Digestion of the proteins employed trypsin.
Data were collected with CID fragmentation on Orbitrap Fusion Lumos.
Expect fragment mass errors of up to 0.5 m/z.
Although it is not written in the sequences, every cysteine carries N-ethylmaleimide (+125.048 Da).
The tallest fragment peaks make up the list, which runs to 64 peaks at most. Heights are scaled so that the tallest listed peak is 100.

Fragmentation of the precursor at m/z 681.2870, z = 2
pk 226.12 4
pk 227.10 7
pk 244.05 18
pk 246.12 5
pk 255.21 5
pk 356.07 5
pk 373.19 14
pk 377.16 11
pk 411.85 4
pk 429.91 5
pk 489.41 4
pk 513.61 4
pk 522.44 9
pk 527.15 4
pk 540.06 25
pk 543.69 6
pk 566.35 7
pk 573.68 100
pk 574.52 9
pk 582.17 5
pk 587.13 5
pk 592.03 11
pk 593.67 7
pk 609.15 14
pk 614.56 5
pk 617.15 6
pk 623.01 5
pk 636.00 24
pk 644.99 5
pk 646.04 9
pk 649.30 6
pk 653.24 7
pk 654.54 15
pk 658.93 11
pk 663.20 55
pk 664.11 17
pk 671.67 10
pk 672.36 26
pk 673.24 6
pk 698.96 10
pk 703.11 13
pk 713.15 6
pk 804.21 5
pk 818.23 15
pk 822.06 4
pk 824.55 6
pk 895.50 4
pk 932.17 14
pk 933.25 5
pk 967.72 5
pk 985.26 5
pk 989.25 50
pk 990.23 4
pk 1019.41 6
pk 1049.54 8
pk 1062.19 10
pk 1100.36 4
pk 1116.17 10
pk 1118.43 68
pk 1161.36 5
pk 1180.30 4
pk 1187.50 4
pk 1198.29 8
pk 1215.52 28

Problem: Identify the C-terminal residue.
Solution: K, that is, lysine.

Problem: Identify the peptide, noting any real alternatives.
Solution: DQEGNDYYMVK (99%)

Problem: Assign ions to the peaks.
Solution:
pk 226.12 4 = b(2)-18
pk 227.10 7 = b(2)-17
pk 244.05 18 = b(2)
pk 246.12 5 = y(2)
pk 255.21 5 = unknown
pk 356.07 5 = b(3)-17
pk 373.19 14 = b(3)
pk 377.16 11 = y(3)
pk 411.85 4 = b(4)-18
pk 429.91 5 = b(4)
pk 489.41 4 = unknown
pk 513.61 4 = unknown
pk 522.44 9 = unknown
pk 527.15 4 = b(5)-17
pk 540.06 25 = y(4)
pk 543.69 6 = unknown
pk 566.35 7 = unknown
pk 573.68 100 = unknown
pk 574.52 9 = unknown
pk 582.17 5 = unknown
pk 587.13 5 = unknown
pk 592.03 11 = unknown
pk 593.67 7 = unknown
pk 609.15 14 = unknown
pk 614.56 5 = unknown
pk 617.15 6 = unknown
pk 623.01 5 = unknown
pk 636.00 24 = unknown
pk 644.99 5 = unknown
pk 646.04 9 = unknown
pk 649.30 6 = unknown
pk 653.24 7 = unknown
pk 654.54 15 = unknown
pk 658.93 11 = b(6)
pk 663.20 55 = unknown
pk 664.11 17 = unknown
pk 671.67 10 = unknown
pk 672.36 26 = precursor-18^2
pk 673.24 6 = unknown
pk 698.96 10 = unknown
pk 703.11 13 = y(5)
pk 713.15 6 = unknown
pk 804.21 5 = b(7)-18
pk 818.23 15 = y(6)
pk 822.06 4 = b(7)
pk 824.55 6 = unknown
pk 895.50 4 = unknown
pk 932.17 14 = y(7)
pk 933.25 5 = y(7) isotope
pk 967.72 5 = unknown
pk 985.26 5 = b(8)
pk 989.25 50 = y(8)
pk 990.23 4 = y(8) isotope
pk 1019.41 6 = unknown
pk 1049.54 8 = unknown
pk 1062.19 10 = unknown
pk 1100.36 4 = y(9)-18
pk 1116.17 10 = b(9)
pk 1118.43 68 = y(9)
pk 1161.36 5 = unknown
pk 1180.30 4 = unknown
pk 1187.50 4 = unknown
pk 1198.29 8 = b(10)-17
pk 1215.52 28 = b(10)

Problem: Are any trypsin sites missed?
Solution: Zero missed sites.